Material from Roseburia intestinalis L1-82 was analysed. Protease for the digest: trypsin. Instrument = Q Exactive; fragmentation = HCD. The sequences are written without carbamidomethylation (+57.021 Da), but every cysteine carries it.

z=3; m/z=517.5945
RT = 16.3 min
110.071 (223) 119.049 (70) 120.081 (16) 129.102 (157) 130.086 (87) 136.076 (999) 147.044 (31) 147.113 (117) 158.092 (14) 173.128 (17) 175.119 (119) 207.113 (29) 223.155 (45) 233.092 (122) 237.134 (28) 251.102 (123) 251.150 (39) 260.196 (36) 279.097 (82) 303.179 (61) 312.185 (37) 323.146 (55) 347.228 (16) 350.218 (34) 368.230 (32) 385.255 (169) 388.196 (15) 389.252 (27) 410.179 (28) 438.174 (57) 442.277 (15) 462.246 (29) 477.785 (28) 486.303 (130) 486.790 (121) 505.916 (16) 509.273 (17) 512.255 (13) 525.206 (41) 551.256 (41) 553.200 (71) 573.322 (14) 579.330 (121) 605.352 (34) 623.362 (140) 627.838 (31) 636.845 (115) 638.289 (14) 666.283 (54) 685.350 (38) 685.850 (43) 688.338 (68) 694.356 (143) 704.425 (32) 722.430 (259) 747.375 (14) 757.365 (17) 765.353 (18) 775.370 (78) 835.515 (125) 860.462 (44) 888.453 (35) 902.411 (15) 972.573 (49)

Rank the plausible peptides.
YDDGQHIVHTPLR (almost certain, 99%)

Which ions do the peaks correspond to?
  175.119 y1
  385.255 y3
  486.303 y4
  623.362 y5
  312.185 y5^2
  722.430 y6
  835.515 y7
  972.573 y8
  486.790 y8^2
  579.330 y10^2
  636.845 y11^2
  694.356 y12^2
  279.097 b2
  158.092 y1-NH3
  368.230 y3-NH3
  605.352 y5-H2O
  303.179 y5-H2O^2
  704.425 y6-H2O
  477.785 y8-H2O^2
  627.838 y11-H2O^2
  685.350 y12-H2O^2
  685.850 y12-NH3^2
  251.102 a2
  223.155 int. HI-CO
  237.134 int. VH
  251.150 int. HI
  323.146 int. GQH
  350.218 int. HIV
  438.174 int. DGQH
  110.071 Imm-H
  136.076 Imm-Y

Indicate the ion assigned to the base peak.
The ion Imm-Y gives the peak at m/z 136.076; it corresponds to the immonium ion of tyrosine.